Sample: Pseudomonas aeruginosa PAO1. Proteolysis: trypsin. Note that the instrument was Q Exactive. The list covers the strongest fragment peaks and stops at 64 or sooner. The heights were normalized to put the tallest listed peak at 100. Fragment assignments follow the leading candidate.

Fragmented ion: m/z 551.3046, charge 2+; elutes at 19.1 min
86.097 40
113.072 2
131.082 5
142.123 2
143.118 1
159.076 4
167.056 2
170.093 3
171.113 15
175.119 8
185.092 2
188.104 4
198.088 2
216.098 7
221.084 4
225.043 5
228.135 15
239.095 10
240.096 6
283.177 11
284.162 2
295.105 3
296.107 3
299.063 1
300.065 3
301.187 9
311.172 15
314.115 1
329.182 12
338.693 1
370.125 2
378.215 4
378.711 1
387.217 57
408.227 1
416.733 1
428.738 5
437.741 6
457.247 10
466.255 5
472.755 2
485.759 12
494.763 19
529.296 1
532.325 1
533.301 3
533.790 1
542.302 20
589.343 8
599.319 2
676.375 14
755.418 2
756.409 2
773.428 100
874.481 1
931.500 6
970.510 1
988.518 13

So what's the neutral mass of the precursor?
It comes to 1100.595 Da, via (m/z − 1.00728) × 2.

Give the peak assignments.
- y1 +R, 175.119
- y4 +TQK, 532.325
- y5 +G, 589.343
- y6 +S, 676.375
- y6++, 338.693
- y7 +P, 773.428
- y7++, 387.217
- y8 +T, 874.481
- y8++, 437.741
- y9 +G, 931.500
- y9++, 466.255
- y10 +G, 988.518
- y10++, 494.763
- b2 +IG, 171.113
- b3 +G, 228.135
- b4 +T, 329.182
- y7-H2O, 755.418
- y7-NH3, 756.409
- y7-H2O++, 378.215
- y8-H2O++, 428.738
- y9-H2O++, 457.247
- y10-H2O, 970.510
- y10-H2O++, 485.759
- b4-H2O, 311.172
- b5-H2O, 408.227
- a2, 143.118
- a4, 301.187
- precursor-H2O++, 542.302
- internal GT-CO, 131.082
- internal GT, 159.076
- internal PS, 185.092
- internal GGT-H2O, 198.088
- internal GGT, 216.098
- internal PSGTQK, 599.319
- imm L/I, 86.097

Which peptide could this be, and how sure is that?
1. IGGTPSGTQKR, confident

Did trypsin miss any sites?
1 altogether: after K10.

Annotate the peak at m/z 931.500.
That's y9 at m/z 931.500, in other words the last 9 residues (GTPSGTQKR), charge 1+.

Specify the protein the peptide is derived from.
Osmotically inducible lipoprotein OsmE (osmE, Q9HUT7), residues 53 to 63.

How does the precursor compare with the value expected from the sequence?
Calculated m/z 551.3042 implies an error of +0.7 ppm.